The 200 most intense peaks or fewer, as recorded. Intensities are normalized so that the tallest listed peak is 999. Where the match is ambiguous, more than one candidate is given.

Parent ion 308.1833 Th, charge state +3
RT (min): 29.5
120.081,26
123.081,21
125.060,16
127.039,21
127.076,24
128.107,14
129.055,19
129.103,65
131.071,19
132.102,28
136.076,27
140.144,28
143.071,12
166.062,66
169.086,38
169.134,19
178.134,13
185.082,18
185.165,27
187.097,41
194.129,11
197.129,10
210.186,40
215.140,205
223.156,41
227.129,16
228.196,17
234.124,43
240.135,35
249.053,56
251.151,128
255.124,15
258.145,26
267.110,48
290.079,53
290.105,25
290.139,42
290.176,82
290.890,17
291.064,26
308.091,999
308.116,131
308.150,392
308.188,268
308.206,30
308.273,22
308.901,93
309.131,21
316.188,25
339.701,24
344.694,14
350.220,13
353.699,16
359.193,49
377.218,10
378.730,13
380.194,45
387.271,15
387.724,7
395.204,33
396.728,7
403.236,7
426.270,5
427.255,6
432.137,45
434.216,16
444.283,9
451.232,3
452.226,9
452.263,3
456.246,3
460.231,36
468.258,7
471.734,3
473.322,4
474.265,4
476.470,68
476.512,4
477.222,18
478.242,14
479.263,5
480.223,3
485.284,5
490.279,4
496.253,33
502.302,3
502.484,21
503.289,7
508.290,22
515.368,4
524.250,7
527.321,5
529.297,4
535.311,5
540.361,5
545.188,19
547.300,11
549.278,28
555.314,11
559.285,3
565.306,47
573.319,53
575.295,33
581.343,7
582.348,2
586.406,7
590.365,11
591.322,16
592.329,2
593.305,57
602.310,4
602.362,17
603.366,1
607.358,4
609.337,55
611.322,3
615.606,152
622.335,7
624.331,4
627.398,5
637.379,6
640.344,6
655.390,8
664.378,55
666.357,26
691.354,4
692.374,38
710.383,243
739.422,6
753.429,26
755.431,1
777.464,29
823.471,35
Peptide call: VLHEKTPV
ID confidence: confident
Not ruled out: none
Modifications: none; Precursor mass error: -0.3 ppm; Intensity explained: 17%; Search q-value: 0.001; Stretches of unproven order: none
Explained peaks: a_2 185.165; y_2-H2O 197.129; y_2 215.140; b_4 2+ 240.135; y_3 316.188; b_3 350.220; internal EKT 359.193; internal LHE 380.194; internal HEK 395.204; b_7 2+ 403.236; y_4-H2O 426.270; y_4-NH3 427.255; y_4 444.283; internal EKTP 456.246; b_4 479.263; internal HEKT 496.253; internal LHEK 508.290; y_5-H2O 555.314; b_5 607.358; y_6-H2O 692.374; y_6 710.383; y_7 823.471

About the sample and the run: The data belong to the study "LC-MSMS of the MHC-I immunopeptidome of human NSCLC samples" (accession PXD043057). Species sampled: Homo sapiens. Sample conditions: material: lung tumor tissue; clinical group: non-small cell lung carcinoma; extract: MHC class I immunoprecipitation (W6/32), eluted peptides. The peptides under study were measured in the absence of a protease digestion step. Which instrument? orbitrap.